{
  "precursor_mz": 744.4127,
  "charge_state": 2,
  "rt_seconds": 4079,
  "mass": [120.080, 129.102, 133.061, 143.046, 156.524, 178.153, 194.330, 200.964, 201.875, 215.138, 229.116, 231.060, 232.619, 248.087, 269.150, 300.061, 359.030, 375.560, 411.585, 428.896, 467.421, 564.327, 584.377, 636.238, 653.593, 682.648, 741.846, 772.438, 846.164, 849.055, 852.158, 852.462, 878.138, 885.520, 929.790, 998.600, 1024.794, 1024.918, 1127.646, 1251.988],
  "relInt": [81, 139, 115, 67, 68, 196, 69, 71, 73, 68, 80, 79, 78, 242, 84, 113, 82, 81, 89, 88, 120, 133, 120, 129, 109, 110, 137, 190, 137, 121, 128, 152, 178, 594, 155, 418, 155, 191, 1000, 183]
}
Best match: LAGKITGMLLEIDN (high)
Chemical formula: C65H114N16O21S
Share of listed intensity explained: 47%
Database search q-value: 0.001
Residues whose order the peaks leave open: L1-T6, G7-M8
Fragment matches: 133.061 (y1) | 215.138 (IT internal) | 229.116 (ID internal) | 231.060 (y2-NH3) | 248.087 (y2) | 564.327 (b11++) | 584.377 (b6) | 772.438 (b8) | 885.520 (b9) | 998.600 (b10) | 1127.646 (b11)

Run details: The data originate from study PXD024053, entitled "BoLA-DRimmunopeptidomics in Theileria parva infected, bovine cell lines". The sample is from Bos taurus. Peptides analyzed as is, no protease digest.